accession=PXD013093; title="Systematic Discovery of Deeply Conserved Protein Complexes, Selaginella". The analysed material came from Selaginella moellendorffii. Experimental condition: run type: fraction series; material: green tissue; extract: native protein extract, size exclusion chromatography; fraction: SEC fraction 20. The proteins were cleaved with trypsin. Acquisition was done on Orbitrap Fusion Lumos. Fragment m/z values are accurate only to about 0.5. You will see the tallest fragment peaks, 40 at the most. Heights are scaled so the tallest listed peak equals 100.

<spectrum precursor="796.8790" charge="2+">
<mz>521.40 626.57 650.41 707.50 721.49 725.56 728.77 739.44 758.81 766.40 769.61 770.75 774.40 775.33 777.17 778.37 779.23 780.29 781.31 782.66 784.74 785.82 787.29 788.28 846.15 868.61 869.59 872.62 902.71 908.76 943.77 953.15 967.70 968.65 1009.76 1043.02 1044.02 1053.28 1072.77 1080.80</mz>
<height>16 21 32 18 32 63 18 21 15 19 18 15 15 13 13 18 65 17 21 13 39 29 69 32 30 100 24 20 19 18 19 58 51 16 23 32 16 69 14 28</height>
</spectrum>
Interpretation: DYSFLVFAETTN[Deamidated]GK
Reliability: fairly high, 90%
Modifications: deamidation on N12
Elemental formula: C73H105N15O25
Measured neutral mass: 1591.743 Da
Fragment ions: y5 at 521.40, y6 at 650.41, y7 at 721.49, y8 at 868.61, y9 at 967.70, y10 at 1080.80, b5 at 626.57, b6 at 725.56, b7 at 872.62, b8 at 943.77, b9 at 1072.77, b6-H2O at 707.50, y8 isotope at 869.59, y9 isotope at 968.65